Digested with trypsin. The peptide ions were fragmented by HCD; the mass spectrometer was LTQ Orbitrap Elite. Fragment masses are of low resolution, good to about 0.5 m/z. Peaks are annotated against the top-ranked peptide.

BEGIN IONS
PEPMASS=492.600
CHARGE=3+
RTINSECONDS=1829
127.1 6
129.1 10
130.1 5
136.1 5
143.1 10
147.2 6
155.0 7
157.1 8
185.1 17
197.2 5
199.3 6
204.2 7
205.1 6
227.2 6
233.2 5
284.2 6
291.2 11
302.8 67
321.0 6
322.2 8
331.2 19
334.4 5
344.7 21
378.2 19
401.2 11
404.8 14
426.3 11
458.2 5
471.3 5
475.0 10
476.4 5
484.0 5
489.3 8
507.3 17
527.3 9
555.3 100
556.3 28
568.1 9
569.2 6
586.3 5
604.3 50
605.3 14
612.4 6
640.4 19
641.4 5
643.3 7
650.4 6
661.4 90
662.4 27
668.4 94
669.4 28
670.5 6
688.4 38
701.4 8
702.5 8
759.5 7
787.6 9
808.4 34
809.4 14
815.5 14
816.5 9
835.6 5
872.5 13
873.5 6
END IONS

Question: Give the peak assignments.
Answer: y1 +K 147.2, y2 +G 204.2, y3 +S 291.2, y4 +S 378.2, y5 +E 507.3, y6 +P 604.3, y6^2 302.8, y7 +G 661.4, y7^2 331.2, y8 +F 808.4, y8^2 404.8, b4 426.3, b5 +E 555.3, b6 +I 668.4, b7 +F 815.5, b8 +G 872.5, y1-H2O 129.1, y5-H2O 489.3, y6-H2O 586.3, y7-H2O 643.3, y7-H2O^2 322.2, b2-NH3 197.2, b6-H2O 650.4, a5 527.3, a6 640.4, b5 13C 556.3, y6 13C 605.3, y7 13C 662.4, b6 13C 669.4, y8 13C 809.4, b7 13C 816.5, b8 13C 873.5

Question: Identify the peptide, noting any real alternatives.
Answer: GRIVEIFGPESSGK (confidence 99%)